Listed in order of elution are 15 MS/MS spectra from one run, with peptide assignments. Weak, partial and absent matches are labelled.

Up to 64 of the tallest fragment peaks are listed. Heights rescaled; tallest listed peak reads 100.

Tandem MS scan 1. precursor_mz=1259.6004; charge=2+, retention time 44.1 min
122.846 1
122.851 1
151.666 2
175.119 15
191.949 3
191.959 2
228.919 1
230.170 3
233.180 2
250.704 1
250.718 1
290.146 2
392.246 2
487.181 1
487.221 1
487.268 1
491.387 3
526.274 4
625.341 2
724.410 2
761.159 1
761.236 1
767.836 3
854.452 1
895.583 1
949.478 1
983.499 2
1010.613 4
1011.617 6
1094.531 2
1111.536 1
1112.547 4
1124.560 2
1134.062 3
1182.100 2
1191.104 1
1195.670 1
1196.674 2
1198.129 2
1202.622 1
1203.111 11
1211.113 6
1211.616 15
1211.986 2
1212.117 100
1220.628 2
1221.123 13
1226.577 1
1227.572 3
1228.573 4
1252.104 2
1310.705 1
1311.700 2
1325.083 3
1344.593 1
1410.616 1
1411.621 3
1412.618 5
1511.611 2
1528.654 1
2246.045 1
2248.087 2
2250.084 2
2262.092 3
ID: [+304.2071]-SAK[+304.2071]DS[+79.9663]DDEEEVVHVDR (0.90)
Bonds covered: 9 of 15
Fragment assignments:
| m/z | ion |
|---|---|
| 175.119 | y1 |
| 290.146 | y2 |
| 526.274 | y4 |
| 625.341 | y5 |
| 724.410 | y6 |
| 1111.536 | y9 |
| 392.246 | b1 |
| 895.583 | b3 |
| 1010.613 | b4 |
| 1410.616 | y12-H3PO4 |

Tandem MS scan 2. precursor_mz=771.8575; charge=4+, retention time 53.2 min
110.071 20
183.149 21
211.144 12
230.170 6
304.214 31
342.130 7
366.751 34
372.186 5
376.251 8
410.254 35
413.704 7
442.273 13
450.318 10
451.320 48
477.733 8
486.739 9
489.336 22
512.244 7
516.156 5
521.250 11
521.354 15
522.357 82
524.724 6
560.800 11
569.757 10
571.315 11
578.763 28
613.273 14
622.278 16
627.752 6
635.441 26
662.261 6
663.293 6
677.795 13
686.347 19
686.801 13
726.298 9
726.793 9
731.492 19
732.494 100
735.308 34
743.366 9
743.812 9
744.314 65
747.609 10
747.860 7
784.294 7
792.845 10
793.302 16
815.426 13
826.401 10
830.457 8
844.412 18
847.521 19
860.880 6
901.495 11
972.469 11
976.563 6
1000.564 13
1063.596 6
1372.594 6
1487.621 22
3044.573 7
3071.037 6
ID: [+304.2071]-VEHLRDT[+79.9663]EPGPTGGGTVGS[+79.9663]SGEEVPR (0.10) or [+304.2071]-VEHLRDT[+79.9663]EPGPTGGGTVGSS[+79.9663]GEEVPR (0.10) or [+304.2071]-VEHLRDTEPGPTGGGTVGS[+79.9663]S[+79.9663]GEEVPR (0.10) or [+304.2071]-VEHLRDT[+79.9663]EPGPT[+79.9663]GGGTVGSSGEEVPR (0.05) or none of these (0.65)
Fragment assignments, assuming the first:
| m/z | ion |
|---|---|
| 686.347 | y6 |
| 735.308 | y15 2+ |
| 860.880 | y18 2+ |
| 726.298 | y15-H2O 2+ |
| 726.793 | y15-NH3 2+ |
| 110.071 | H immonium |

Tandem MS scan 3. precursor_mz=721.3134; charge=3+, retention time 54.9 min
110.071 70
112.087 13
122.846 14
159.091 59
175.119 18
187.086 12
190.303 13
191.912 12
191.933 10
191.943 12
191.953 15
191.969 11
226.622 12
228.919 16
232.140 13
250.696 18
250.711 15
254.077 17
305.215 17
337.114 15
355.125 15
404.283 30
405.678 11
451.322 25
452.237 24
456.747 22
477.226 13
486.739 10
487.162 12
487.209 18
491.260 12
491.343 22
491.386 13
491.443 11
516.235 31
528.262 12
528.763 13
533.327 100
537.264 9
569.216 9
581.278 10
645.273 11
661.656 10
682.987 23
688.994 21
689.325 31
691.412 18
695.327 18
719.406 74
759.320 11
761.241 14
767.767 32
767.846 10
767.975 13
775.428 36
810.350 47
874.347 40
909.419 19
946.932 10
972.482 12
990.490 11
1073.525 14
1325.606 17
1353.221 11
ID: [+304.2071]-VEWSS[+79.9663]DTVDNEHM[+15.9949]GR (0.65) or [+304.2071]-VEWS[+79.9663]SDTVDNEHM[+15.9949]GR (0.25) or [+304.2071]-VEWSSDT[+79.9663]VDNEHM[+15.9949]GR (0.10)
Fragment assignments, assuming the first:
| m/z | ion |
|---|---|
| 175.119 | y1 |
| 232.140 | y2 |
| 516.235 | y4 |
| 645.273 | y5 |
| 759.320 | y6 |
| 874.347 | y7 |
| 487.209 | y8 2+ |
| 404.283 | b1 |
| 533.327 | b2 |
| 719.406 | b3 |
| 452.237 | y4-CH4SO |
| 581.278 | y5-CH4SO |
| 695.327 | y6-CH4SO |
| 810.350 | y7-CH4SO |
| 909.419 | y8-CH4SO |
| 990.490 | b6-H3PO4 |
| 691.412 | a3 |
| 110.071 | H immonium |
| 112.087 | R-NH3 immonium |
| 159.091 | W immonium |
| 305.215 | tag ion |

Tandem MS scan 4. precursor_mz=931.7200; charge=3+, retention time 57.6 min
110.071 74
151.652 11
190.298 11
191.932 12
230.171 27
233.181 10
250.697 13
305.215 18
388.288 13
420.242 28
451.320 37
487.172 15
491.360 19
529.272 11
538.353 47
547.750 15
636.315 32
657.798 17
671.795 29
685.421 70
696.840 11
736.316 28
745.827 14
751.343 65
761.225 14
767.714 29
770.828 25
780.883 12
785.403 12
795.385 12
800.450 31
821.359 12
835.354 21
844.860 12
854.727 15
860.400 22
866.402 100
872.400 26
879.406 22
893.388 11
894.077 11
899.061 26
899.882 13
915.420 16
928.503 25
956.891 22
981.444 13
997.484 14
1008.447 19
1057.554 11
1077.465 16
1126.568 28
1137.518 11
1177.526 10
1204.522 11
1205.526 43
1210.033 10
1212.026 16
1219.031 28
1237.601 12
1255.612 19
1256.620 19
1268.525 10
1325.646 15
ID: [+304.2071]-DTDDQES[+79.9663]QHES[+79.9663]EQDFSK[+304.2071] (0.99)
Bonds covered: 12 of 16
Fragment assignments:
| m/z | ion |
|---|---|
| 451.320 | y1 |
| 538.353 | y2 |
| 685.421 | y3 |
| 800.450 | y4 |
| 928.503 | y5 |
| 1057.554 | y6 |
| 529.272 | y6 2+ |
| 745.827 | y9 2+ |
| 420.242 | b1 |
| 636.315 | b3 |
| 751.343 | b4 |
| 879.406 | b5 |
| 1008.447 | b6 |
| 1126.568 | y7-H3PO4 |
| 1255.612 | y8-H3PO4 |
| 696.840 | y9-H3PO4 2+ |
| 1077.465 | b7-H3PO4 |
| 1205.526 | b8-H3PO4 |
| 671.795 | b9-H3PO4 2+ |
| 736.316 | b10-H3PO4 2+ |
| 899.061 | parent-H3PO4 3+ |
| 110.071 | H immonium |
| 305.215 | tag ion |
| 1256.620 | y8-H3PO4 iso1 |

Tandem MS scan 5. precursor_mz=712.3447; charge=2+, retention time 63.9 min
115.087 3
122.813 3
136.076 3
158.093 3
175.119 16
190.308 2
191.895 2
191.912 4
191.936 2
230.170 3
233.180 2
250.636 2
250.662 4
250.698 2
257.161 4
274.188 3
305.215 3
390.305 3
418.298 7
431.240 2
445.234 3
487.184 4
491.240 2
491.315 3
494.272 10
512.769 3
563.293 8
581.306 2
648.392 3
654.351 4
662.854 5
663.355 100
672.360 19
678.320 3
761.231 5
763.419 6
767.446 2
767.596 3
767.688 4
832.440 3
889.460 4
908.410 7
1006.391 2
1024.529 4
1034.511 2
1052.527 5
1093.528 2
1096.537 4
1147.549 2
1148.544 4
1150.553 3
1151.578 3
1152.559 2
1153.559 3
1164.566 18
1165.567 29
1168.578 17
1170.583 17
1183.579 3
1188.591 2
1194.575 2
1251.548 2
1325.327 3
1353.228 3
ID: [+304.2071]-LTEDS[+79.9663]GYVR (0.99)
Bonds covered: 6 of 8
Fragment assignments:
| m/z | ion |
|---|---|
| 175.119 | y1 |
| 274.188 | y2 |
| 494.272 | y4 |
| 1006.391 | y8 |
| 418.298 | b1 |
| 648.392 | b3 |
| 763.419 | b4 |
| 158.093 | y1-NH3 |
| 257.161 | y2-NH3 |
| 563.293 | y5-H3PO4 |
| 678.320 | y6-H3PO4 |
| 908.410 | y8-H3PO4 |
| 832.440 | b5-H3PO4 |
| 889.460 | b6-H3PO4 |
| 1052.527 | b7-H3PO4 |
| 390.305 | a1 |
| 663.355 | parent-H3PO4 2+ |
| 136.076 | Y immonium |
| 305.215 | tag ion |

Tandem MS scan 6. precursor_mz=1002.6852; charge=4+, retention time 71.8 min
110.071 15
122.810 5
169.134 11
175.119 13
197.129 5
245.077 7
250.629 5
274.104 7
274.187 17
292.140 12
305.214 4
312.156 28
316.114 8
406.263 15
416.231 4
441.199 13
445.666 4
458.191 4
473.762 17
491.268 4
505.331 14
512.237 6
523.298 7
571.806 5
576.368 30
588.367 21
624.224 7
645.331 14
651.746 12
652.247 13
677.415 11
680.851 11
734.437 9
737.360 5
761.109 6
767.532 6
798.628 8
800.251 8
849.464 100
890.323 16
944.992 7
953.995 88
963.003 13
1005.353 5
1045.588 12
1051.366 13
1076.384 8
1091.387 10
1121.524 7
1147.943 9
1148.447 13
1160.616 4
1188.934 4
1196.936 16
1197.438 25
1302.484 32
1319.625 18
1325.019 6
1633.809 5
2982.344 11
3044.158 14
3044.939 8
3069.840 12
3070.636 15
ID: [+304.2071]-TVATGDPVDEAAALPGHPQDTY[+79.9663]DPEADHEC[+57.0215]C[+57.0215]ER (0.60) or [+304.2071]-TVATGDPVDEAAALPGHPQDT[+79.9663]YDPEADHEC[+57.0215]C[+57.0215]ER (0.40)
Fragment assignments, assuming the first:
| m/z | ion |
|---|---|
| 175.119 | y1 |
| 624.224 | y4 |
| 890.323 | y6 |
| 445.666 | y6 2+ |
| 1005.353 | y7 |
| 1076.384 | y8 |
| 1302.484 | y10 |
| 651.746 | y10 2+ |
| 1051.366 | y16 2+ |
| 1196.936 | y19 2+ |
| 406.263 | b1 |
| 505.331 | b2 |
| 576.368 | b3 |
| 677.415 | b4 |
| 734.437 | b5 |
| 849.464 | b6 |
| 1045.588 | b8 |
| 1160.616 | b9 |
| 953.995 | b17 2+ |
| 944.992 | b17-H2O 2+ |
| 169.134 | int(PV-CO) |
| 197.129 | int(PV) |
| 245.077 | int(DE) |
| 274.104 | int(TGD) |
| 292.140 | int(PGH) |
| 312.156 | int(DPV) |
| 316.114 | int(DEA) |
| 441.199 | int(PVDE) |
| 512.237 | int(PVDEA) |
| 800.251 | int(PQDTY[+79.9663]D) |
| 110.071 | H immonium |
| 305.214 | tag ion |
| 652.247 | y10 2+ iso1 |
| 1197.438 | y19 2+ iso1 |

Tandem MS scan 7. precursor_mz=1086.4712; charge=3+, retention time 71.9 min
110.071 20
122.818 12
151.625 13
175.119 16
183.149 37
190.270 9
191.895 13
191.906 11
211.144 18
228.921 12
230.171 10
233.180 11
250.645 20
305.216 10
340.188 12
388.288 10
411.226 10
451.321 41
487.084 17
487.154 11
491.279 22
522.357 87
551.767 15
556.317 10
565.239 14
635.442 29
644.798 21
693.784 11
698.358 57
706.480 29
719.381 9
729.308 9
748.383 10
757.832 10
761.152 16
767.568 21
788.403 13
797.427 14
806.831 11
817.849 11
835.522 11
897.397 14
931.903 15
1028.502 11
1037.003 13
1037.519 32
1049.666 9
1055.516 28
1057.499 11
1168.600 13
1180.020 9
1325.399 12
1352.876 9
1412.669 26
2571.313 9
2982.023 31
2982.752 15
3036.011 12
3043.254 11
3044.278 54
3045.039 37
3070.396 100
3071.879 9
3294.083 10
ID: [+304.2071]-HNYS[+79.9663]QDAADAC[+57.0215]DIDEIEEVPTTSHR (0.99)
Bonds covered: 11 of 24
Fragment assignments:
| m/z | ion |
|---|---|
| 175.119 | y1 |
| 698.358 | y6 |
| 797.427 | y7 |
| 1055.516 | y9 |
| 1168.600 | y10 |
| 1412.669 | y12 |
| 556.317 | b2 |
| 719.381 | b3 |
| 565.239 | b6 2+ |
| 693.784 | b9 2+ |
| 729.308 | b10 2+ |
| 788.403 | b4-H3PO4 |
| 551.767 | b7-H3PO4 2+ |
| 644.798 | b9-H3PO4 2+ |
| 817.849 | b12-H3PO4 2+ |
| 931.903 | b14-H3PO4 2+ |
| 110.071 | H immonium |
| 305.216 | tag ion |

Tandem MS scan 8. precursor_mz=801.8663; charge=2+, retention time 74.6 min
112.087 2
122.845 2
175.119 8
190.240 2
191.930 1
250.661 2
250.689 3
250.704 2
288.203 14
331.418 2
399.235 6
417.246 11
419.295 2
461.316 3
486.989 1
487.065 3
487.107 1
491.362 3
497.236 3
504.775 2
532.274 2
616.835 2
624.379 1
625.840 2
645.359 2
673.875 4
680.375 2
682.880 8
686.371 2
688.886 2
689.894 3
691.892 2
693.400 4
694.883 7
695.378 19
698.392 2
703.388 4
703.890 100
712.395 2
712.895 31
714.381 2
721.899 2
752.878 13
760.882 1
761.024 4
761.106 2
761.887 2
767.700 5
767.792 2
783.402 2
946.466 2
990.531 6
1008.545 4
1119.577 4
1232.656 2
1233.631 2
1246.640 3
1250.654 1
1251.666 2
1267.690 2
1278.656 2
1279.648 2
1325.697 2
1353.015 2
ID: [+304.2071]-RYS[+79.9663]S[+79.9663]LDELR (0.99)
Bonds covered: 7 of 8
Fragment assignments:
| m/z | ion |
|---|---|
| 175.119 | y1 |
| 288.203 | y2 |
| 417.246 | y3 |
| 532.274 | y4 |
| 645.359 | y5 |
| 461.316 | b1 |
| 624.379 | b2 |
| 399.235 | y3-H2O |
| 714.381 | y6-H3PO4 |
| 693.400 | b3-H3PO4 |
| 752.878 | parent-H3PO4 2+ |
| 112.087 | R-NH3 immonium |

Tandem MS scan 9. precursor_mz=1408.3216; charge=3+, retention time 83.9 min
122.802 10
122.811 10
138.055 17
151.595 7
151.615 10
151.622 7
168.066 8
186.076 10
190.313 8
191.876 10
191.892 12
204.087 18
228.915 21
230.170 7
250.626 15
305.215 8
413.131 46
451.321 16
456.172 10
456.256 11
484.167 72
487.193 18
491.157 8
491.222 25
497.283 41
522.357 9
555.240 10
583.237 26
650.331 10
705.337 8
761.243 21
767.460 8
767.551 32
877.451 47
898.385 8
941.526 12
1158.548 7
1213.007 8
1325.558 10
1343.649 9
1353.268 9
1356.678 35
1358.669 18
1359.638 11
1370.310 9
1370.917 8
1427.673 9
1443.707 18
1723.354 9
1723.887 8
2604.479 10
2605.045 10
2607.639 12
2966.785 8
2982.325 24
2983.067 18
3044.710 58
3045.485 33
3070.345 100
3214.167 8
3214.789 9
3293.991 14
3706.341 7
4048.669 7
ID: [+304.2071]-ETDGEQGHTVS[+79.9663]PAPADEPSS[+79.9663]PLLSPGC[+57.0215]TSSSSAAK[+304.2071] (0.55) or [+304.2071]-ETDGEQGHTVS[+79.9663]PAPADEPS[+79.9663]SPLLSPGC[+57.0215]TSSSSAAK[+304.2071] (0.15) or [+304.2071]-ETDGEQGHTVSPAPADEPS[+79.9663]S[+79.9663]PLLSPGC[+57.0215]TSSSSAAK[+304.2071] (0.05) or none of these (0.25)
Fragment assignments, assuming the first:
| m/z | ion |
|---|---|
| 451.321 | y1 |
| 522.357 | y2 |
| 767.460 | y5 |
| 941.526 | y7 |
| 1356.678 | y11 |
| 1443.707 | y12 |
| 650.331 | b3 |
| 1158.548 | b8 |
| 1358.669 | b10 |
| 1427.673 | b11-H3PO4 |
| 1325.558 | b22-NH3 2+ |
| 305.215 | tag ion |

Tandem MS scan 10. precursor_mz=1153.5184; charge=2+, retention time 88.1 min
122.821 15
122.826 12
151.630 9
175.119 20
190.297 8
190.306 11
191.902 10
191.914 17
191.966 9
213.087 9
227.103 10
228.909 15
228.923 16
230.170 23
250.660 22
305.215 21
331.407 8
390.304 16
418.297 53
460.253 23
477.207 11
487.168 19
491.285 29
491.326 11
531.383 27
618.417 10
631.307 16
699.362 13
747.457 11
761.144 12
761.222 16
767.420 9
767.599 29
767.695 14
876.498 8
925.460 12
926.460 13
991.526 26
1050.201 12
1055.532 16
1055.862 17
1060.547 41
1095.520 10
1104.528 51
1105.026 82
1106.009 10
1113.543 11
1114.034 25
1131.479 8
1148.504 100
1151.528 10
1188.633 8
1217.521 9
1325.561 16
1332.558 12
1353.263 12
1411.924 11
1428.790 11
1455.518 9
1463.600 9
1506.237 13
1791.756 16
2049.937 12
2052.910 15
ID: [+304.2071]-IISEEDS[+79.9663]PPYC[+57.0215]PETER (0.99)
Bonds covered: 9 of 15
Fragment assignments:
| m/z | ion |
|---|---|
| 175.119 | y1 |
| 631.307 | y5 |
| 1148.504 | y9 |
| 418.297 | b1 |
| 531.383 | b2 |
| 618.417 | b3 |
| 747.457 | b4 |
| 876.498 | b5 |
| 991.526 | b6 |
| 1131.479 | y9-NH3 |
| 1217.521 | y10-H3PO4 |
| 1332.558 | y11-H3PO4 |
| 1060.547 | b7-H3PO4 |
| 390.304 | a1 |
| 1104.528 | parent-H3PO4 2+ |
| 305.215 | tag ion |
| 1105.026 | parent-H3PO4 2+ iso1 |

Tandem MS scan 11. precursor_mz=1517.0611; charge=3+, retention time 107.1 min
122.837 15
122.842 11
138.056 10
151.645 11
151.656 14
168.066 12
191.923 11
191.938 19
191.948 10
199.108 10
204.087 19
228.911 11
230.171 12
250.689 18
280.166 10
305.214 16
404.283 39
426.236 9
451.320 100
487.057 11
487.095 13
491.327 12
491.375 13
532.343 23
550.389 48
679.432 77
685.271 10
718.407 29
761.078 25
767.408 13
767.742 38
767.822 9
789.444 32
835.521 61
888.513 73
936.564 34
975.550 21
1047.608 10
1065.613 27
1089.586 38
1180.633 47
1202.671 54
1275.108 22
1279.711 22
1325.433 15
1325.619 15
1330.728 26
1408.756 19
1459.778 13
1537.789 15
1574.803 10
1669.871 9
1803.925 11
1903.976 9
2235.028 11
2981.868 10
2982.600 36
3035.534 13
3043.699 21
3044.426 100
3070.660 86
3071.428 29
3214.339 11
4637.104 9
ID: [+304.2071]-VQGEAVSNIQENTQTPTVQEES[+79.9663]EEEEVDETGVEVK[+304.2071] (0.55) or [+304.2071]-VQGEAVSNIQENTQTPT[+79.9663]VQEESEEEEVDETGVEVK[+304.2071] (0.30) or [+304.2071]-VQGEAVSNIQENTQT[+79.9663]PTVQEESEEEEVDETGVEVK[+304.2071] (0.10)
Fragment assignments, assuming the first:
| m/z | ion |
|---|---|
| 451.320 | y1 |
| 550.389 | y2 |
| 679.432 | y3 |
| 835.521 | y5 |
| 936.564 | y6 |
| 1065.613 | y7 |
| 1180.633 | y8 |
| 1279.711 | y9 |
| 1408.756 | y10 |
| 1537.789 | y11 |
| 404.283 | b1 |
| 532.343 | b2 |
| 718.407 | b4 |
| 789.444 | b5 |
| 888.513 | b6 |
| 975.550 | b7 |
| 1089.586 | b8 |
| 1202.671 | b9 |
| 1330.728 | b10 |
| 1459.778 | b11 |
| 1903.976 | b15 |
| 1047.608 | y7-H2O |
| 199.108 | int(TP) |
| 426.236 | int(PTVQ) |
| 305.214 | tag ion |

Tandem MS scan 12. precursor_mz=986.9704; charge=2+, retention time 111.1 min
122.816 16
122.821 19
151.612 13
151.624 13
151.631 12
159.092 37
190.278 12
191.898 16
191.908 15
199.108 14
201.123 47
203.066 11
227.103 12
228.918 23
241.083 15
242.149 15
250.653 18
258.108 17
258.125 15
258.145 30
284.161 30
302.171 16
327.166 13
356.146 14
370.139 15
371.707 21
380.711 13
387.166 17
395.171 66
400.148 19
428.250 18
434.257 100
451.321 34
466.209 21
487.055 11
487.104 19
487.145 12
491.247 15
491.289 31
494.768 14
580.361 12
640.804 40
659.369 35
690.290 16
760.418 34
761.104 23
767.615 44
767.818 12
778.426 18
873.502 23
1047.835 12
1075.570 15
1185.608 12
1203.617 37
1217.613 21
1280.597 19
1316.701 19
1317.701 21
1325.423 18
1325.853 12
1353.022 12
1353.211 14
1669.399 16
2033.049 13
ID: [+304.2071]-EPQTLDSQIQETS[+79.9663]I (0.90) or [+304.2071]-EPQTLDSQIQET[+79.9663]SI (0.05)
Bonds covered: 7 of 13
Fragment assignments, assuming the first:
| m/z | ion |
|---|---|
| 400.148 | y3 |
| 434.257 | b1 |
| 659.369 | b3 |
| 760.418 | b4 |
| 873.502 | b5 |
| 1203.617 | b8 |
| 1316.701 | b9 |
| 201.123 | y2-H3PO4 |
| 302.171 | y3-H3PO4 |
| 1185.608 | b8-H2O |
| 327.166 | int(PQT) |
| 1317.701 | b9 iso1 |

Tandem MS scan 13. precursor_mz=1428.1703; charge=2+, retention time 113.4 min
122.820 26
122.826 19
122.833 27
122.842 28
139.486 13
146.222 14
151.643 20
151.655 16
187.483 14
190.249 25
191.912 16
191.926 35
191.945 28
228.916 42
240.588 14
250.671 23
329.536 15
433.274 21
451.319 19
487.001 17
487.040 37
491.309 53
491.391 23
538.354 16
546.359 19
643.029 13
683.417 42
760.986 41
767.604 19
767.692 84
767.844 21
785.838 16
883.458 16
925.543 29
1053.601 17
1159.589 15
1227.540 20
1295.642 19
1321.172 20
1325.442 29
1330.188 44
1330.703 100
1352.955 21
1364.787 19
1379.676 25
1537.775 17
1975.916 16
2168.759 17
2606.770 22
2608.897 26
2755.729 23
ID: [+304.2071]-QLHIEGAS[+79.9663]LELS[+79.9663]DDDTESK[+304.2071] (0.90) or [+304.2071]-QLHIEGAS[+79.9663]LELSDDDT[+79.9663]ESK[+304.2071] (0.10)
Bonds covered: 8 of 18
Fragment assignments, assuming the first:
| m/z | ion |
|---|---|
| 451.319 | y1 |
| 538.354 | y2 |
| 883.458 | y5 |
| 433.274 | b1 |
| 546.359 | b2 |
| 683.417 | b3 |
| 925.543 | b5 |
| 1053.601 | b7 |
| 1295.642 | y9-H3PO4 |
| 1537.775 | y11-H3PO4 |

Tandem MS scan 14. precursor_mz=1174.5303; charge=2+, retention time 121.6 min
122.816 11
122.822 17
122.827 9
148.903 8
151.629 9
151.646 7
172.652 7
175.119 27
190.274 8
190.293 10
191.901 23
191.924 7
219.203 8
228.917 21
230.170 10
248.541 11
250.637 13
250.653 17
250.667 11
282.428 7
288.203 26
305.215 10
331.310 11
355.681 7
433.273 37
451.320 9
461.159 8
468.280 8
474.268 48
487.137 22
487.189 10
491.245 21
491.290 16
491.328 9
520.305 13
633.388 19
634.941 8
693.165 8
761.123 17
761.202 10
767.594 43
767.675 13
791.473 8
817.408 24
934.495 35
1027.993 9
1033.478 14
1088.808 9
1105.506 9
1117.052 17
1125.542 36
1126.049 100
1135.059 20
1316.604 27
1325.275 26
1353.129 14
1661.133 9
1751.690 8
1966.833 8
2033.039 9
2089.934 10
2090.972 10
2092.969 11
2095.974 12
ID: [+304.2071]-QSLWDVS[+79.9663]DTDVEDGEIR (0.99)
Bonds covered: 9 of 16
Fragment assignments:
| m/z | ion |
|---|---|
| 175.119 | y1 |
| 288.203 | y2 |
| 474.268 | y4 |
| 817.408 | y7 |
| 1033.478 | y9 |
| 433.273 | b1 |
| 520.305 | b2 |
| 633.388 | b3 |
| 934.495 | b5 |
| 1316.604 | y12-H3PO4 |
| 1125.542 | parent-H3PO4 2+ |
| 305.215 | tag ion |

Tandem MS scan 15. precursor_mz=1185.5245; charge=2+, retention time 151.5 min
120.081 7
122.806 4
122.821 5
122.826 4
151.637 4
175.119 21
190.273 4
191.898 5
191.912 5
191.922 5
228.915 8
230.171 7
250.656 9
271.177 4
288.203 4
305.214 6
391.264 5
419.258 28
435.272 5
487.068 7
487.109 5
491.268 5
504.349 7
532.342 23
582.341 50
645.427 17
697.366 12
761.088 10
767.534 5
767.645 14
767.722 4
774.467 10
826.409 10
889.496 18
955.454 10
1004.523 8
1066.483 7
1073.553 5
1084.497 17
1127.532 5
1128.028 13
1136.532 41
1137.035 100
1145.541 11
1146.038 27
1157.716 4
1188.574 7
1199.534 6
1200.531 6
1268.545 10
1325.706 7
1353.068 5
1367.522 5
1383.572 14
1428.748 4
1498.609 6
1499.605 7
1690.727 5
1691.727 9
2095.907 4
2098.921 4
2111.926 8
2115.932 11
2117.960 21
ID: [+304.2071]-NLLEDDS[+79.9663]DEEEDFFLR (0.99)
Bonds covered: 14 of 15
Fragment assignments:
| m/z | ion |
|---|---|
| 175.119 | y1 |
| 288.203 | y2 |
| 435.272 | y3 |
| 582.341 | y4 |
| 697.366 | y5 |
| 826.409 | y6 |
| 955.454 | y7 |
| 1084.497 | y8 |
| 419.258 | b1 |
| 532.342 | b2 |
| 645.427 | b3 |
| 774.467 | b4 |
| 889.496 | b5 |
| 1004.523 | b6 |
| 271.177 | y2-NH3 |
| 1066.483 | y8-H2O |
| 1383.572 | y11-H3PO4 |
| 1498.609 | y12-H3PO4 |
| 1073.553 | b7-H3PO4 |
| 1188.574 | b8-H3PO4 |
| 1268.545 | b8-H2O |
| 1690.727 | b12-H3PO4 |
| 391.264 | a1 |
| 504.349 | a2 |
| 1136.532 | parent-H3PO4 2+ |
| 120.081 | F immonium |
| 305.214 | tag ion |
| 1137.035 | parent-H3PO4 2+ iso1 |
| 1499.605 | y12-H3PO4 iso1 |
| 1691.727 | b12-H3PO4 iso1 |

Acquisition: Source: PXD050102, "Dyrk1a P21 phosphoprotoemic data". Organism of origin: Mus musculus. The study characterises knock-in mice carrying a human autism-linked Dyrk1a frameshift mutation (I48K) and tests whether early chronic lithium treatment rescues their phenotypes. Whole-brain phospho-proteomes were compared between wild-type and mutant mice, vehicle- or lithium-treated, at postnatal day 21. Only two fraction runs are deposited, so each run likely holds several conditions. The sample: material: whole brain; time: postnatal day 21; extract: phosphopeptide immunoaffinity enrichment. Enzyme: trypsin. Note that the data were acquired on Orbitrap Fusion with HCD fragmentation.